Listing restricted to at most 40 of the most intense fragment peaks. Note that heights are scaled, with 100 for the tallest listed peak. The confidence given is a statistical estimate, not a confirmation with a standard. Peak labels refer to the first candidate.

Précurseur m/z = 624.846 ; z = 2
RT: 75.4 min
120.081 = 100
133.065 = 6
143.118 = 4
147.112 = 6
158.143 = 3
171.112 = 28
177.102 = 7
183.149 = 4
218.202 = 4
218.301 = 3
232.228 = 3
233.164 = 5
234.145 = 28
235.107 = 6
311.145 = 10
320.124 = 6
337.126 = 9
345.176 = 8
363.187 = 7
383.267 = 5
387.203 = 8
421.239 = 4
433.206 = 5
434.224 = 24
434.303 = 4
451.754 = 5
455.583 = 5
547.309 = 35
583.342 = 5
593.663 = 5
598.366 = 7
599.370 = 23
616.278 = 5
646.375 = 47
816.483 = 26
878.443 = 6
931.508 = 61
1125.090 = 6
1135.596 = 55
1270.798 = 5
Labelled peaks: y1+ (147.112), y2+ (234.145), y3+ (363.187), y4+ (434.224), y5+ (547.309), y6+ (646.375), y8+ (816.483), y9+ (931.508), y11+ (1135.596), b2+ (171.112), b4+ (433.206), y3-H2O+ (345.176), a2+ (143.118), internal GFD (320.124), internal GIVL (383.267), F immonium (120.081)
Candidate peptides:
* IGFDGIVLAESK (99%)
Elemental formula: C57H93N13O18
Calculated mass: 1247.6762 Da
Bond coverage: 10 of 11
Protein's organism: Candidatus Thiodictyon
Neutral mass: 1247.677 Da
Residues whose order the peaks leave open: G5-I6

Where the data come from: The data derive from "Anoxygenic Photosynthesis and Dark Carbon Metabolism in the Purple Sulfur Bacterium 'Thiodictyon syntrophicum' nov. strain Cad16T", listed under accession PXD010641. Sample origin: Candidatus Thiodictyon syntrophicum str. Cad16. Purple sulfur bacterium str. Cad16T cultures were incubated in dialysis bags in the Lake Cadagno chemocline for three months. Samples were taken during day (light) and night (dark) to compare the proteome by label-free quantitative proteomics. Protein cleavage by trypsin. Instrument: Q Exactive, HCD.